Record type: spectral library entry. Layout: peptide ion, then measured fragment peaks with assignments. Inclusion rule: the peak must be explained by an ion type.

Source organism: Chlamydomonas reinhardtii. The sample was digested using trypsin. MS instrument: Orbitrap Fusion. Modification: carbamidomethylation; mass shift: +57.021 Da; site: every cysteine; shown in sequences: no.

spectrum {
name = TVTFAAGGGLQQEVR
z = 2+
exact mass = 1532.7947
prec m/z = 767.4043
M/Z        Rel. Int.  assignment
================================
173.128    382        a2+
175.119    66         y1+
201.123    330        b2+
221.128    267        int(TF-CO)
249.123    234        int(TF)
274.187    75         y2+
284.159    79         b3-H2O+
302.171    109        b3+
320.159    107        int(TFA)
356.192    60         int(GGLQ)
431.226    94         b4-H2O+
502.268    102        b5-H2O+
829.452    102        y7+
886.467    280        y8+
943.495    999        y9+
997.513    92         y10-NH3+
1014.532   854        y10+
1085.569   516        y11+
1232.631   122        y12+
}
Match probability: 0.99

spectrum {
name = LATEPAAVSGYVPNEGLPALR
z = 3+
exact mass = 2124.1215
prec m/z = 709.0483
M/Z        Rel. Int.  assignment
================================
169.097    47         int(PA)
175.119    54         y1+
185.130    39         b2+
212.103    146        int(PN)
240.135    123        int(PAA)
339.202    67         int(PAAV)
341.147    49         int(PNE)
439.265    60         y4-NH3+
456.292    499        y4+
483.256    58         int(PAAVSG)
483.769    295        y9++
626.396    357        y6+
654.345    46         b7+
735.398    46         b8-H2O+
753.409    59         b8+
755.442    199        y7+
869.486    209        y8+
879.463    76         b10-H2O+
897.464    59         b10+
949.511    76         y9-NH3+
966.534    999        y9+
}
Match probability: 0.99

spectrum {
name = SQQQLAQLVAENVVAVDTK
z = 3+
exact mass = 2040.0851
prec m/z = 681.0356
M/Z        Rel. Int.  assignment
================================
147.112    177        y1+
216.098    192        b2+
248.160    656        y2+
313.187    208        int(QLA)
315.128    217        int(AEN)
363.186    336        y3+
462.259    187        y4+
533.293    552        y5+
585.298    556        b5+
632.366    999        y6+
656.333    244        b6+
767.365    198        b7-NH3+
784.390    706        b7+
845.485    483        y8+
897.477    577        b8+
974.503    320        y9+
1028.526   198        y10-NH3+
1045.557   792        y10+
}
Match probability: 0.99

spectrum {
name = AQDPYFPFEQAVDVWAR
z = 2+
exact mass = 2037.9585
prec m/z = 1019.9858
M/Z        Rel. Int.  assignment
================================
175.119    45         y1+
183.076    42         b2-NH3+
200.103    60         b2+
213.086    39         int(DP)
233.128    147        int(PY-CO)
244.092    40         int(QD)
246.155    16         y2+
261.123    227        int(PY)
298.101    20         b3-NH3+
315.130    93         b3+
376.150    100        int(DPY)
408.192    88         int(PYF)
432.233    79         y3+
502.228    18         int(PFEQ)
523.216    23         int(DPYF)
531.304    151        y4+
646.325    68         y5+
659.330    16         y11++
659.828    18         y11++ isotope
722.310    106        b6+
732.866    38         y12++
745.398    39         y6+
816.439    82         y7+
944.491    71         y8+
1073.530   70         y9+
1220.599   53         y10+
1300.627   22         y11-NH3+
1317.657   999        y11+
1464.717   153        y12+
1627.790   36         y13+
1724.849   73         y14+
1839.868   21         y15+
}
Match probability: 0.99